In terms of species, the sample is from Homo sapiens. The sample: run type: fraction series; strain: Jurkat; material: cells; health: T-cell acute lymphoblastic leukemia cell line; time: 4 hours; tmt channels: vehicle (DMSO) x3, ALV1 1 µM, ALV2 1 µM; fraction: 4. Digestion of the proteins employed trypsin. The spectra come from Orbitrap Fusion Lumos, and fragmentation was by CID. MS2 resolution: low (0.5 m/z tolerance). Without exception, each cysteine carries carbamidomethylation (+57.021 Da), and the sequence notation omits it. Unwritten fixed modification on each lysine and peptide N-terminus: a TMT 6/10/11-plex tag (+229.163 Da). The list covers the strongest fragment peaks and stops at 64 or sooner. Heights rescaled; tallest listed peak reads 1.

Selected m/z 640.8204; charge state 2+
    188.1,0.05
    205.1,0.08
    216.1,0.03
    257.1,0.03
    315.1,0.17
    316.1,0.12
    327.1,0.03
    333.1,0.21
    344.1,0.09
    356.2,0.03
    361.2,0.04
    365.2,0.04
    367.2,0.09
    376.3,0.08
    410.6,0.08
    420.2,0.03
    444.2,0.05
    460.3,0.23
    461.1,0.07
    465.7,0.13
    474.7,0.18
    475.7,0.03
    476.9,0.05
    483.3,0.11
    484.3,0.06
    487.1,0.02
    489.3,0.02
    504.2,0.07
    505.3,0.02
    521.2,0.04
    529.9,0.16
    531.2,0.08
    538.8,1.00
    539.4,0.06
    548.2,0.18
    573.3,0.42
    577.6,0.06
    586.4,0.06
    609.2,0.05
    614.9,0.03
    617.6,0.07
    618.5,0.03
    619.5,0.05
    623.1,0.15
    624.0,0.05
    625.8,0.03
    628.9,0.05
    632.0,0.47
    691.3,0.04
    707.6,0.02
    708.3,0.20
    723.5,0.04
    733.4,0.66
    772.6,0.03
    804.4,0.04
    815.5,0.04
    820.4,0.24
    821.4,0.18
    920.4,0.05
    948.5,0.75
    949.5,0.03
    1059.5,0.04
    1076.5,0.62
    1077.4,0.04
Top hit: MVLCSQQW
Match probability: 99%
Elemental formula: C53[13C]4H90N13[15N]O15S2 | Calculated monoisotopic mass: 1279.6256 Da | Precursor error: +0.5 ppm | Matched intensity: 59% | Backbone bonds with an ion: 7 of 7 | From protein: Nucleolar transcription factor 1 (UBTF, P17480) | Location: 325-332 | Measured neutral mass: 1279.626 Da | Cleavage: one end was not made by the enzyme | Order not fixed by the main ion series: none
Marked peaks: y1 205.1 | y2 333.1 | y4 548.2 | y5 708.3 | y6 821.4 | y7 920.4 | b1 361.2 | b2 460.3 | b3 573.3 | b4 733.4 | b5 820.4 | b6 948.5 | b7 1076.5 | y1-NH3 188.1 | y2-H2O 315.1 | y3-NH3 444.2 | y4-NH3 531.2 | y5-NH3 691.3 | y6-NH3 804.4 | b7-NH3 1059.5 | prec-H2O++ 632.0 | b6 M+1 949.5 | b7 M+1 1077.4